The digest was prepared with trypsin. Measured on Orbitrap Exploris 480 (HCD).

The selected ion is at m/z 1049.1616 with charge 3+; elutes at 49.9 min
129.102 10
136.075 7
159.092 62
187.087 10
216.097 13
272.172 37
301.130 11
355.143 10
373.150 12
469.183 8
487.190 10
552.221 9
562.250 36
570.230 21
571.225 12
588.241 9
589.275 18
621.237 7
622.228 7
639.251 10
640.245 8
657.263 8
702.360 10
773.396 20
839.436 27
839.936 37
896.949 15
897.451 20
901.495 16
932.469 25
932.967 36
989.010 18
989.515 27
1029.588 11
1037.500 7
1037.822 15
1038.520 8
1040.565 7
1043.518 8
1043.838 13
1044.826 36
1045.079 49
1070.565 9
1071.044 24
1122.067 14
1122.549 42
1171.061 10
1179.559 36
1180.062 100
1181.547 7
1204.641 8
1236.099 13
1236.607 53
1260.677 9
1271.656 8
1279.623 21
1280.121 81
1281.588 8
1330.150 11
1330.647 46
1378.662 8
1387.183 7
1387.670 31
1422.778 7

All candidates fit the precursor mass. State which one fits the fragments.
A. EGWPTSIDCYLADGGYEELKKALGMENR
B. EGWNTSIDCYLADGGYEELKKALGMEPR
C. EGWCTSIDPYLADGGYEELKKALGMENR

Option B: EGWNTSIDCYLADGGYEELKKALGMEPR. In terms of matched b and y ions, the counts are 2 for A, 17 for B and 2 for C.

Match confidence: 99%
Peak annotations:
136.075: imm. Y
159.092: imm. W
272.172: y2
355.143: b3-H2O
373.150: b3
469.183: b4-H2O
487.190: b4
570.230: b5-H2O
588.241: b5
589.275: y5
657.263: b6-H2O
702.360: y6
773.396: y7
839.436: y15++
839.936: y15++ 13C
896.949: y16++
897.451: y16++ 13C
901.495: y8
932.469: y17++
932.967: y17++ 13C
989.010: y18++
989.515: y18++ 13C
1029.588: y9
1179.559: y21++
1180.062: y21++ 13C
1236.099: y22++
1279.623: y23++
1330.150: y24++
1378.662: y25-NH3++